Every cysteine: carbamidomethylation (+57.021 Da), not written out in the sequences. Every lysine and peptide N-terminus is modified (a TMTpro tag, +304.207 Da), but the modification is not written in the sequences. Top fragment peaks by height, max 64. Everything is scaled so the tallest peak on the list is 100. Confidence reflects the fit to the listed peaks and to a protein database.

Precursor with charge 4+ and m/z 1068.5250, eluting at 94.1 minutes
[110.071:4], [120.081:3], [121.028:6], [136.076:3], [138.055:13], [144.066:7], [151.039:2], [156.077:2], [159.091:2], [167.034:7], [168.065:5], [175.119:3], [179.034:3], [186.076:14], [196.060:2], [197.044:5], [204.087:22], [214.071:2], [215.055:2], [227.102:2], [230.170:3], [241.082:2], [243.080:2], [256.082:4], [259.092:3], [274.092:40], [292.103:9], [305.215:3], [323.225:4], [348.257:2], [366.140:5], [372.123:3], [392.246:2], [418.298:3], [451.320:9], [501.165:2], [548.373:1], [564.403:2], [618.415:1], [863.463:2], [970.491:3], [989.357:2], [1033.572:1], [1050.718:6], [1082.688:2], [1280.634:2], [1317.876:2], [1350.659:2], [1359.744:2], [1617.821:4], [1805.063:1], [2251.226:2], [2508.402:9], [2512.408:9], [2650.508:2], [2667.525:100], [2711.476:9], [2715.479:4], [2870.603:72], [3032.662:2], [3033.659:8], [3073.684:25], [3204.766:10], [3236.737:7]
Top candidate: none found
Observed mass: 4270.071 Da

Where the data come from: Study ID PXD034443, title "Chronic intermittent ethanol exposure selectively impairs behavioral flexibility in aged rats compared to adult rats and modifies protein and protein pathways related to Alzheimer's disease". Organism: Rattus norvegicus. Conditions of this sample: material: hippocampus; time: young adult (8 weeks old at start); tmt mix: ethanol gavage and water gavage rats; fraction: 20. enzyme=trypsin. Which instrument? Q Exactive HF.